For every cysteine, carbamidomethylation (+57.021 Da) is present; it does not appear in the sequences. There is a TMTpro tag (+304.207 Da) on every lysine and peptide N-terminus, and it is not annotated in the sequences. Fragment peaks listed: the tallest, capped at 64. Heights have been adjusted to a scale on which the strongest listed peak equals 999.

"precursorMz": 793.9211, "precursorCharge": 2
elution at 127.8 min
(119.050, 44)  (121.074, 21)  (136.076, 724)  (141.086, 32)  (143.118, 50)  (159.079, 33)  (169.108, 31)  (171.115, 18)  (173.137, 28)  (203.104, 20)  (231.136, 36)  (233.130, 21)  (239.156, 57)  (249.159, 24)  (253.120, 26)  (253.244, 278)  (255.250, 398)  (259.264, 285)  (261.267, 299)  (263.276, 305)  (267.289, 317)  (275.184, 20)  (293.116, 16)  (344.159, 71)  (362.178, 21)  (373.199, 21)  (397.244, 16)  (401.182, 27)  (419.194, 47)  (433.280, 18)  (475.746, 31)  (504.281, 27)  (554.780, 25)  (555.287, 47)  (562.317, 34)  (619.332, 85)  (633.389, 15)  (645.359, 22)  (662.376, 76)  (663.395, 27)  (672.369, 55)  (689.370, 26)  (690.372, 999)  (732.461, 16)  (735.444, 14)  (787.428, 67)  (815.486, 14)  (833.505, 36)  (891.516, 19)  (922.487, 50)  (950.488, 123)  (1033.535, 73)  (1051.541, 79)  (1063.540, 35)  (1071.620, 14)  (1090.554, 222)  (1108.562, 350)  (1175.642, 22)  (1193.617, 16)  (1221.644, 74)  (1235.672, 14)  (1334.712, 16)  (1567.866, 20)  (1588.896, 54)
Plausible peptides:
1. QEGAPYTGILYA | 99%
Modified residues: only the fixed ones
Molecular formula: C67[13C]7H112N14[15N]2O22
Bonds covered: 10 of 11
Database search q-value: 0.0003
Protein match: Trifunctional purine biosynthetic protein adenosine-3 (Gart, G3GT56)
Protein positions: 264-275
Species: Cricetulus griseus
Specificity: one end was not made by the enzyme
Order not fixed by the main ion series: Y11-A12
Peak annotations:
* 253.120 = y2
* 433.280 = b1
* 562.317 = b2
* 619.332 = b3
* 690.372 = b4
* 787.428 = b5
* 950.488 = b6
* 1051.541 = b7
* 1108.562 = b8
* 1221.644 = b9
* 1334.712 = b10
* 672.369 = b4-H2O
* 1033.535 = b7-H2O
* 1090.554 = b8-H2O
* 662.376 = a4
* 143.118 = GI-CO internal
* 171.115 = GI internal
* 419.194 = PYTG internal
* 645.359 = PYTGIL internal
* 136.076 = immonium Y

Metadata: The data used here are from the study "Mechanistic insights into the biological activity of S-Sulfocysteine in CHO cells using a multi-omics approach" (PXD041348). Source organism: Cricetulus griseus. Sample conditions: run type: fraction series; strain: CHO-K1 GS; material: cells; extract: tryptic peptides, high pH reversed-phase fraction; fraction: fraction 2. The digestion used trypsin. Spectra from timsTOF Pro.